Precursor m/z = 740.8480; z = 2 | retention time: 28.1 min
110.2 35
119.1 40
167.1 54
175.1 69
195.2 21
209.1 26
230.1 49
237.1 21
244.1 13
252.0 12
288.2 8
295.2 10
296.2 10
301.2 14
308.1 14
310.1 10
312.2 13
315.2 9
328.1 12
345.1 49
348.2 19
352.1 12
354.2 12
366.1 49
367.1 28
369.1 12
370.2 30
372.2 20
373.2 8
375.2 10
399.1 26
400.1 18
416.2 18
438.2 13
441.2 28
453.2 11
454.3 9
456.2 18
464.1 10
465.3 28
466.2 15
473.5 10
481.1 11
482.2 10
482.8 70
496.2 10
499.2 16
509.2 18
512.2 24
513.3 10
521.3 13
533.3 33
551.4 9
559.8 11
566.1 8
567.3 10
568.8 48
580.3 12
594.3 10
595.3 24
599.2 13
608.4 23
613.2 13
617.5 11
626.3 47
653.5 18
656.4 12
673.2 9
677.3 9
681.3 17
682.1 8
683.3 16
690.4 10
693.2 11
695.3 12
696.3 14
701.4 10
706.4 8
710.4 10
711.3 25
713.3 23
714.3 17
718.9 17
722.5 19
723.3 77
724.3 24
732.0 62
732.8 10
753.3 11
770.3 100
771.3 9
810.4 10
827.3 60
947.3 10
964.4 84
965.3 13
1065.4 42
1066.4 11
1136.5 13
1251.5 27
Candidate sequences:
1. TQDATH[Carbamidomethyl]GNSLSHR (favoured)
Measured neutral mass: 1479.681 Da
Interpreted peaks: 175.1: y1, 312.2: y2, 512.2: y4, 599.2: y5, 713.3: y6, 770.3: y7, 964.4: y8, 482.8: y8++, 1065.4: y9, 533.3: y9++, 1136.5: y10, 568.8: y10++, 1251.5: y11, 626.3: y11++, 690.4: y12++, 230.1: b2, 345.1: b3, 416.2: b4, 711.3: b6, 695.3: y6-H2O, 696.3: y6-NH3, 753.3: y7-NH3, 328.1: b3-NH3, 499.2: b5-H2O, 399.1: y3 or b4-NH3, 732.0: precursor-H2O++, 110.2: Imm-H, 513.3: y4 isotope, 771.3: y7 isotope, 965.3: y8 isotope, 1066.4: y9 isotope

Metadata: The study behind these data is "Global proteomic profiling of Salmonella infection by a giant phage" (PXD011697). The sample under study is from Salmonella phage SPN3US. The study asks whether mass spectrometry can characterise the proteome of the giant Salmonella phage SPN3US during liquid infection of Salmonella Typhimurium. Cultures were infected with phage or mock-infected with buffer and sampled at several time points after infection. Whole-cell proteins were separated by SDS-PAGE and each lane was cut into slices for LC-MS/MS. Sample conditions: material: cells; medium: M9CA medium with glucose. The protease used was trypsin. Data were collected on Orbitrap Fusion Lumos. Fragment masses are of low resolution, good to about 0.5 m/z.